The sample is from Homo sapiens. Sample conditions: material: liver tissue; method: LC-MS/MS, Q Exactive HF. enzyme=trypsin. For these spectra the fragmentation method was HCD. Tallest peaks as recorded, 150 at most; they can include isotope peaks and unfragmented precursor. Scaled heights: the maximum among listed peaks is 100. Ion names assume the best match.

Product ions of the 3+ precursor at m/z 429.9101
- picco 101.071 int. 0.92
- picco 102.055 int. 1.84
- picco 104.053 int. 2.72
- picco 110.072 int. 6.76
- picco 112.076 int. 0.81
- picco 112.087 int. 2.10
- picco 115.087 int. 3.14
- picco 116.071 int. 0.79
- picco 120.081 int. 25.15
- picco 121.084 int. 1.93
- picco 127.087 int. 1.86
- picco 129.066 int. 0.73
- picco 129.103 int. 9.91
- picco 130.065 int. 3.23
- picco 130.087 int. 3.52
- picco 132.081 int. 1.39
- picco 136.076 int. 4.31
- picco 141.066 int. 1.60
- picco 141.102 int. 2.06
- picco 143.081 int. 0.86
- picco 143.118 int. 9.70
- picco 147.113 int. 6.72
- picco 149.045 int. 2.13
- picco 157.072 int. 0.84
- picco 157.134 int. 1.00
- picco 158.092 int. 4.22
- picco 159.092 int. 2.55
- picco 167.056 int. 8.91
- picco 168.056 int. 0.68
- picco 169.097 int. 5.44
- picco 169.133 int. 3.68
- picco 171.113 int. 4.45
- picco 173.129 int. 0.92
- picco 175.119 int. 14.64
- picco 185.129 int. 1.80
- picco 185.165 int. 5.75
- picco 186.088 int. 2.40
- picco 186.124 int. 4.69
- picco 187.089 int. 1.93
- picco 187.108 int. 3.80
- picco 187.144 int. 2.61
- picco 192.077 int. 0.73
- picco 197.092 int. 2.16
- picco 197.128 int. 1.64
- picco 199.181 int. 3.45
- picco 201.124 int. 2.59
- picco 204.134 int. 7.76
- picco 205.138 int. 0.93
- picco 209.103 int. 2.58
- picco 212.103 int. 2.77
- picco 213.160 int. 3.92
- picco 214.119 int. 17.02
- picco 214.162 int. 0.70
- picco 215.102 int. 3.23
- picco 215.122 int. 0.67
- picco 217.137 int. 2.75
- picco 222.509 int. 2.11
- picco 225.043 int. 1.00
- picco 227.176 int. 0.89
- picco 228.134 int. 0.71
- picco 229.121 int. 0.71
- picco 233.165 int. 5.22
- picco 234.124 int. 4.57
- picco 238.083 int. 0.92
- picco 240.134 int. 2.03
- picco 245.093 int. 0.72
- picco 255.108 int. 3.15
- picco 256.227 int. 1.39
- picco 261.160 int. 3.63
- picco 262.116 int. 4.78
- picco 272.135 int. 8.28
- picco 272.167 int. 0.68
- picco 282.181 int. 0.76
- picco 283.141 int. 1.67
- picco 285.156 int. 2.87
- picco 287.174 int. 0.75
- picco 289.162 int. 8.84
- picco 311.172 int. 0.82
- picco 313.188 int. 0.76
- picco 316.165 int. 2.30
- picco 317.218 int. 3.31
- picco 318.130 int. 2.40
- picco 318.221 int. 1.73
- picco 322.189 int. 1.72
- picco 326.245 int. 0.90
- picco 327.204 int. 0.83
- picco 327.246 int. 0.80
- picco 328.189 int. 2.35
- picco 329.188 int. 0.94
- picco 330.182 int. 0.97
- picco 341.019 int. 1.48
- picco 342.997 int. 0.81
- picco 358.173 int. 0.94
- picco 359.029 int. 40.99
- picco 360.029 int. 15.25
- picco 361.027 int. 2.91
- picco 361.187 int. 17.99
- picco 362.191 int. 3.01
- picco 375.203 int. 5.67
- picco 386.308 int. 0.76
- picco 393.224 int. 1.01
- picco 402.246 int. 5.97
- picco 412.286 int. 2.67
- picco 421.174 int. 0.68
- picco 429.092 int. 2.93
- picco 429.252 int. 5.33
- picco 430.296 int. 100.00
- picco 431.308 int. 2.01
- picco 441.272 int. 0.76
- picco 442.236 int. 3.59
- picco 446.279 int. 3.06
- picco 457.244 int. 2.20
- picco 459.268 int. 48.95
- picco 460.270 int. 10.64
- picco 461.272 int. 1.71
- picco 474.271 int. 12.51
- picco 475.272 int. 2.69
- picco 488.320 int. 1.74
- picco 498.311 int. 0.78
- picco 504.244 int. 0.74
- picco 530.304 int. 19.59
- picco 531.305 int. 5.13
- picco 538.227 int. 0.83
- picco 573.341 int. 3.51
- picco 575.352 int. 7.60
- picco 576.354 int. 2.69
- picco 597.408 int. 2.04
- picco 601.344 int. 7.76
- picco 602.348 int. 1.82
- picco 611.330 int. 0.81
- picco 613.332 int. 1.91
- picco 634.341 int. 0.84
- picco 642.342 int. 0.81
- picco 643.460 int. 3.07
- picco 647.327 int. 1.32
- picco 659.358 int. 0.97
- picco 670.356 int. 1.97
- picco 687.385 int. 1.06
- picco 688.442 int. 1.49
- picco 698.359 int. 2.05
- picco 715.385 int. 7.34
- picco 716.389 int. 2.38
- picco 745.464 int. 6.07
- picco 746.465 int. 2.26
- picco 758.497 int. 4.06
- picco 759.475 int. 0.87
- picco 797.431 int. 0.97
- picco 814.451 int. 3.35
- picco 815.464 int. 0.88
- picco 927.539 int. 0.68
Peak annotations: 459.27 -> y4+, 120.08 -> imm. F, 530.30 -> y5+, 361.19 -> b3+, 214.12 -> b2+, 175.12 -> y1+, 474.27 -> b4+, 460.27 -> y4+ isotope, 143.12 -> int. GI-CO, 289.16 -> y2+, 272.14 -> y2-NH3+, 601.34 -> y6+, 715.39 -> y7+, 402.25 -> y3+, 185.17 -> int. LV-CO, 375.20 -> int. NFL, 233.17 -> int. FL-CO, 531.31 -> y5+ isotope, 262.12 -> int. NF, 186.12 -> a2+, 234.12 -> int. NF-CO, 171.11 -> int. GI, 158.09 -> y1-NH3+, 213.16 -> int. LV, 261.16 -> int. FL, 442.24 -> y4-NH3+, 573.34 -> b5+, 814.45 -> y8+, 115.09 -> int. AA-CO, 446.28 -> a4+, 362.19 -> b3+ isotope, 285.16 -> int. VNA, 475.27 -> b4+ isotope, 186.09 -> int. NA, 716.39 -> y7+ isotope, 457.24 -> b4-NH3+, 197.09 -> b2-NH3+, 112.09 -> imm. R-NH3, 698.36 -> y7-NH3+, 670.36 -> b6-NH3+, 121.08 -> imm. F isotope, 602.35 -> y6+ isotope, 461.27 -> y4+ 2nd isotope, 687.39 -> b6+, 797.43 -> y8-NH3+, 101.07 -> int. AG-CO, 143.08 -> int. AA, 327.20 -> int. LVN, 313.19 -> int. AAGI, 129.07 -> int. AG, 228.13 -> int. IN, 214.16 -> int. LV isotope, 927.54 -> y9+, 215.12 -> b2+ isotope
Likeliest peptide: VNFLVNAAGINR (firm)
Mods: none | Formula: C57H94N18O16 | Calculated mass: 1286.7095 Da | Precursor mass error: -0.8 ppm | Bond coverage: 10 of 11 | From protein: 3-oxoacyl-[acyl-carrier-protein] reductase (CBR4, Q8N4T8) | Residues: 77-88 | Residues whose order the peaks leave open: V1-N2